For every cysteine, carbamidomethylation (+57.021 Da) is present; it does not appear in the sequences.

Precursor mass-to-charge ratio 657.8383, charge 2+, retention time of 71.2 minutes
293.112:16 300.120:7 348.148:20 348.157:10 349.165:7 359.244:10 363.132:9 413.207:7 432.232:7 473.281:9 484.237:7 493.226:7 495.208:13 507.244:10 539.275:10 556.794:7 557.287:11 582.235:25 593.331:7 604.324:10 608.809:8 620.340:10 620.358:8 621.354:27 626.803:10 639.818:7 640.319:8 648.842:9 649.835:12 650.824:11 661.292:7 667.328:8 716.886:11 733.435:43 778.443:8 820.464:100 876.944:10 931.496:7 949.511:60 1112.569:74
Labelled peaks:
  359.244 y3
  473.281 y4
  620.358 y5
  733.435 y6
  820.464 y7
  949.511 y8
  1112.569 y9
  556.794 y9++
  495.208 b4
  582.235 b5
  931.496 y8-H2O
  348.157 b3-H2O
  648.842 parent-H2O++
  293.112 internal-YE
  493.226 internal-YESI
Possible sequences:
  TTYESIFNLAR (confident)
Mods: none | Calculated monoisotopic mass: 1313.6616 Da | Error: +0.4 ppm | Matched intensity: 62% | Cleavages seen: 7 of 10 | Source protein: Phenylalanine--tRNA ligase beta subunit (pheT, A0A1M5SIL1) | Residues: 730-740 | Residues the ladder does not order: L9-R11

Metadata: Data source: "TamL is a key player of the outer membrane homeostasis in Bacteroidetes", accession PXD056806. Organism: Flavobacterium johnsoniae. Experimental condition: medium: CYE medium. The digest was prepared with trypsin. Instrument of acquisition: timsTOF Pro.